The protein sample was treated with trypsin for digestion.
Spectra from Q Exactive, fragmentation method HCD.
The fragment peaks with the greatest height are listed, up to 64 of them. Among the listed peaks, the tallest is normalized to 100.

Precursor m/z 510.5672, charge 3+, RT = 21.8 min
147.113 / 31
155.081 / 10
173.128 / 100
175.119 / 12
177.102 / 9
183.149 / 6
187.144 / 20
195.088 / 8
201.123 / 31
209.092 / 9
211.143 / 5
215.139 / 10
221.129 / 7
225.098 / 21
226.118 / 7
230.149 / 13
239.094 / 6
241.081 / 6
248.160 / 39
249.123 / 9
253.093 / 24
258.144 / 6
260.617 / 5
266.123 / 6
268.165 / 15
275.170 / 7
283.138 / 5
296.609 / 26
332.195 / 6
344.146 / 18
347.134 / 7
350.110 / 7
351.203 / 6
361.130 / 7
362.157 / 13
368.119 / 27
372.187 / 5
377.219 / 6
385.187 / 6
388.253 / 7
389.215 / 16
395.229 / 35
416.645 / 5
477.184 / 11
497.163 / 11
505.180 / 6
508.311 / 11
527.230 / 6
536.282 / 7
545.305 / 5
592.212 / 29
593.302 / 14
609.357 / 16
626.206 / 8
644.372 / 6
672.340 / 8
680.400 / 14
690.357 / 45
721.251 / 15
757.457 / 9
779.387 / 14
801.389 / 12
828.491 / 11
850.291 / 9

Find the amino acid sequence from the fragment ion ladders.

Precursor: m/z 510.5672; charge: 3+; neutral mass: 1528.680 Da.

y ions: C-terminus first, starting mass water plus a proton (19.018):
y1 147.113: +128.095 = K
y2 248.160: +101.047 = T
y3 395.229: +147.069 = F
y4 508.311: +113.082 = L/I
y5 609.357: +101.046 = T
y6 680.400: +71.043 = A
Last y ion to MH+: 849.29 = a stretch of undetermined residues

b ladder as read from the N-terminus, with a proton (1.007) as the base:
b2 225.098: +224.091 = perhaps H + S (order unknown)
b3 362.157: +137.059 = H
b4 477.184: +115.027 = D
b5 592.212: +115.028 = D
b6 721.251: +129.039 = E
b7 850.291: +129.040 = E

Result: <gap 224.091>HDDEEATLFTK, incomplete where a mass is shown. Leu and Ile weigh the same, so both are written L.

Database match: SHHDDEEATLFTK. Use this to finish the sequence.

SH accounts for the 224.091 gap (calc. 224.091).
Total: 1528.679 Da calculated, 1528.680 Da from the precursor.

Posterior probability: 99%
Fragment ions: 147.11 is y(1) | 225.10 is b(2) | 230.15 is y(2)-H2O | 239.09 is b(4)(2+) | 248.16 is y(2) | 296.61 is b(5)(2+) | 344.15 is b(3)-H2O | 361.13 is b(6)(2+) | 362.16 is b(3) | 368.12 is HDD internal | 377.22 is y(3)-H2O | 395.23 is y(3) | 416.65 is b(7)-H2O(2+) | 477.18 is b(4) | 497.16 is HDDE internal | 505.18 is HHDD internal | 508.31 is y(4) | 592.21 is b(5) | 609.36 is y(5) | 680.40 is y(6) | 721.25 is b(6) | 850.29 is b(7)